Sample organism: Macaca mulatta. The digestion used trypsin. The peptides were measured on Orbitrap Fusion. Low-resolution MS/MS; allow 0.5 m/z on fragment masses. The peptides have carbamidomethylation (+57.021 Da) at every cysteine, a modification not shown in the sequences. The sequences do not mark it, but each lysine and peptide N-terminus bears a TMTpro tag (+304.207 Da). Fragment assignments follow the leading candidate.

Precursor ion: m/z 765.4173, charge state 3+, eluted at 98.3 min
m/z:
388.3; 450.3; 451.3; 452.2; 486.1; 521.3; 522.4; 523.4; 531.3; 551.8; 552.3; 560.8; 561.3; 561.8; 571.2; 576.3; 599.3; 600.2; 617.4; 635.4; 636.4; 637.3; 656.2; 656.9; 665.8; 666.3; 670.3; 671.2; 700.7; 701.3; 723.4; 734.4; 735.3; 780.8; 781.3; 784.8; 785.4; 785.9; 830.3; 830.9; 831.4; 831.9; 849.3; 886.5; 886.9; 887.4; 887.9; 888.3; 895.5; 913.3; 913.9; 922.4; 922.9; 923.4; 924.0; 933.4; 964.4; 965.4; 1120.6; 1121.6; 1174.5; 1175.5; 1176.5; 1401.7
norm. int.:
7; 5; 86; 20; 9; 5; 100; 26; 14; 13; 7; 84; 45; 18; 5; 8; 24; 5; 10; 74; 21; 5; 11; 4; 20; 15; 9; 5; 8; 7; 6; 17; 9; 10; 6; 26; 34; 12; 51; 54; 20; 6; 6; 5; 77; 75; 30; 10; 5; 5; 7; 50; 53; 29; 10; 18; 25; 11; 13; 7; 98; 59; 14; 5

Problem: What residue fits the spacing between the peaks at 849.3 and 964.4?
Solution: Spacing 115.1 -> aspartate (D), residue mass 115.0.

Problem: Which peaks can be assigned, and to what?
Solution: 451.3 (y1 +K) | 522.4 (y2 +A) | 635.4 (y3 +I) | 1120.6 (y7) | 560.8 (y7++) | 665.8 (y9++ +PL) | 723.4 (y10++ +D) | 576.3 (b3 +GVD) | 849.3 (b5 +WS) | 964.4 (b6 +D) | 531.3 (b7++ +P) | 1174.5 (b8 +L) | 700.7 (b10++ +PE) | 780.8 (b11++ +C) | 830.9 (b12++ +V) | 886.9 (b13++ +I) | 922.9 (b14++ +A) | 551.8 (y7-H2O++) | 656.9 (y9-H2O++) | 617.4 (y8++ or y3-H2O) | 734.4 (y4 or a4) | 452.2 (y1 M+1) | 523.4 (y2 M+1) | 965.4 (b6 M+1) | 1121.6 (y7 M+1) | 1175.5 (b8 M+1)

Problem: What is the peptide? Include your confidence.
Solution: GVDWSDPLPECVIAK
Estimated probability: 0.99

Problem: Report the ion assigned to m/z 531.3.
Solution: The ion b7++ gives the peak at m/z 531.3; it corresponds to the first 7 residues (GVDWSDP), charge 2+.

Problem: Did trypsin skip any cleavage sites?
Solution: No missed sites.

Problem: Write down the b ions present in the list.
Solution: b3, b5, b6, b7, b8, b10, b11, b12, b13 and b14.

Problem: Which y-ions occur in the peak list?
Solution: y1, y2, y3, y7, y9 and y10.